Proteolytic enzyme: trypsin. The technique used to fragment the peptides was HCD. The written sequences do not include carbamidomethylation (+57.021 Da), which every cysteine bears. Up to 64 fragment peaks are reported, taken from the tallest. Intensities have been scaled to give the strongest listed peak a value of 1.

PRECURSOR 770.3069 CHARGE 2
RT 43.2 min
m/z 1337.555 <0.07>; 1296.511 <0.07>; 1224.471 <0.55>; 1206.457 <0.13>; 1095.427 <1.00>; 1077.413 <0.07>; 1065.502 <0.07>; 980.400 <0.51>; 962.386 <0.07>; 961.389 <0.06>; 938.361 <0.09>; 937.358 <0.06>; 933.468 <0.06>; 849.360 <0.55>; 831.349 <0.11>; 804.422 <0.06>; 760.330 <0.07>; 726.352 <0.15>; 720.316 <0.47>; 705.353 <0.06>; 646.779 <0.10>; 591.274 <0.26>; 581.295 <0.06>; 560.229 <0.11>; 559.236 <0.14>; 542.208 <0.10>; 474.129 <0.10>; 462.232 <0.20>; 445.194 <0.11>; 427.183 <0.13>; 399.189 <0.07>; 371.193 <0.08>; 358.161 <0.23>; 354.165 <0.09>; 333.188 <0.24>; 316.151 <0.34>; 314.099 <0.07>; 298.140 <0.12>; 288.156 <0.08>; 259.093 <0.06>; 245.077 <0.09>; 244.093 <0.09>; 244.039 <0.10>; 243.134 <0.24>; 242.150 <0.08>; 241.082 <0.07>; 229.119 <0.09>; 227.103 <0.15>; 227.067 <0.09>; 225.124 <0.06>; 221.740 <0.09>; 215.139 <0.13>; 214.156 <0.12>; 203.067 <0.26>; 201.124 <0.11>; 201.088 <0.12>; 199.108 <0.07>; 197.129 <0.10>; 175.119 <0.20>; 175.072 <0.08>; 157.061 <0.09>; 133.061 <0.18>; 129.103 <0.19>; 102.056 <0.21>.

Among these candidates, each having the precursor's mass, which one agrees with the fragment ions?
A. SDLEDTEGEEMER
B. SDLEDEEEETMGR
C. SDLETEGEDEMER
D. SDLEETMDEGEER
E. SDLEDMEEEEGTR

Answer: E (SDLEDMEEEEGTR). Matching the b and y ions to the spectrum gives 9 for A, 9 for B, 7 for C, 7 for D and 13 for E.

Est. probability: 0.99
Fragment assignments: 175.12 y1+ +R, 333.19 y3+ +GT, 462.23 y4+ +E, 591.27 y5+ +E, 720.32 y6+ +E, 849.36 y7+ +E, 980.40 y8+ +M, 1095.43 y9+ +D, 1224.47 y10+ +E, 1337.56 y11+ +L, 203.07 b2+ +SD, 316.15 b3+ +L, 445.19 b4+ +E, 831.35 y7-H2O+, 962.39 y8-H2O+, 1077.41 y9-H2O+, 1206.46 y10-H2O+, 298.14 b3-H2O+, 427.18 b4-H2O+, 542.21 b5-H2O+, 175.07 a2+, 288.16 a3+, 201.12 internal-DL-CO, 215.14 internal-LE-CO, 225.12 internal-LE-H2O, 227.07 internal-ED-H2O, 229.12 internal-DL, 241.08 internal-EE-H2O, 243.13 internal-LE, 245.08 internal-ED, 259.09 internal-EE, 358.16 internal-DLE, 102.06 E immonium